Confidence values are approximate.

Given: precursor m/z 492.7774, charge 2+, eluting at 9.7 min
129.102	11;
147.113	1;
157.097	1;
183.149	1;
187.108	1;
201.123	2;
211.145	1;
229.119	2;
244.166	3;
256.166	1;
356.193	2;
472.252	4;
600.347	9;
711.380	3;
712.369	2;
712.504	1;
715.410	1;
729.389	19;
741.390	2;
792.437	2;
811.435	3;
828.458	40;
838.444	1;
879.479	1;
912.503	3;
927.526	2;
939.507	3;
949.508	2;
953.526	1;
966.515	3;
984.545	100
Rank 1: GVVEKNNPK [0.99]
Formula: C42H73N13O14; Calculated monoisotopic mass: 983.5400 Da; Precursor error: +0.3 ppm; Intensity explained: 91%; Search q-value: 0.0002; Protein: Protein-arginine deiminase type-2 (PADI2, Q9Y2J8); Taxon: Homo sapiens; Order not fixed by the main ion series: none
Annotated peaks:
| m/z | ion |
|---|---|
| 129.10 | a2 |
| 147.11 | y1 |
| 157.10 | b2 |
| 201.12 | VE-CO internal |
| 229.12 | VE internal |
| 244.17 | y2 |
| 256.17 | b3 |
| 356.19 | y6-H2O^2+ |
| 472.25 | y4 |
| 600.35 | y5 |
| 711.38 | y6-H2O |
| 712.37 | y6-NH3 |
| 729.39 | y6 |
| 741.39 | b7 |
| 811.44 | y7-NH3 |
| 828.46 | y7 |
| 838.44 | b8 |
| 927.53 | y8 |
| 984.55 | prec |

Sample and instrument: Sampled organism(s): Homo sapiens. Sample details: material: primary tumor tissue (colon); clinical group: colorectal adenocarcinoma; extract: HLA class I peptides (W6/32 immunoprecipitation). Undigested sample; no protease applied. What were the spectra measured on? Orbitrap Ascend.